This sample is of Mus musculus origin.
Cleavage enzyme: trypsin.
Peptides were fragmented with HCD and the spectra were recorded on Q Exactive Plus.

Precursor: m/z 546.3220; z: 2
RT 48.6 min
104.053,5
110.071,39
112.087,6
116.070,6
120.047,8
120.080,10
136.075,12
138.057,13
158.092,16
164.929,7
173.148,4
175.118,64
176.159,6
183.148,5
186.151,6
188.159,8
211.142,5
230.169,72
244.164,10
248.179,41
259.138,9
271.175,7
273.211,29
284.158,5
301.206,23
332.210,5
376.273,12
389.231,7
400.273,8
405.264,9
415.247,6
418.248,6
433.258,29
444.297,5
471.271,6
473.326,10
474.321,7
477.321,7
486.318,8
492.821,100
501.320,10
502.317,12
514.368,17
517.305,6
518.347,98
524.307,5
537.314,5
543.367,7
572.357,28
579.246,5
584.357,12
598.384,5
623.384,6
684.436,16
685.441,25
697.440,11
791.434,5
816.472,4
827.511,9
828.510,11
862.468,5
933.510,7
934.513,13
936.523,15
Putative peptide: (tmt)-AVTAIMTR
Probability: 99%
Modifications: a TMT 6/10/11-plex tag on the N-terminus | Theoretical neutral mass: 1090.6372 Da | Explained intensity: 33% | Bond coverage: 7 of 7 | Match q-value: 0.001 | Organism: Mus musculus | Order not shown by the fragments: none
Peak identities: 104.053 [Imm-M], 112.087 [Imm-R-NH3], 158.092 [y1-NH3+], 175.118 [y1+], 230.169 [intact tag], 259.138 [y2-NH3+], 273.211 [a1+], 301.206 [b1+], 400.273 [b2+], 473.326 [a3+], 501.320 [b3+], 537.314 [precursor-H2O++], 572.357 [b4+], 685.441 [b5+], 791.434 [y7+], 816.472 [b6+]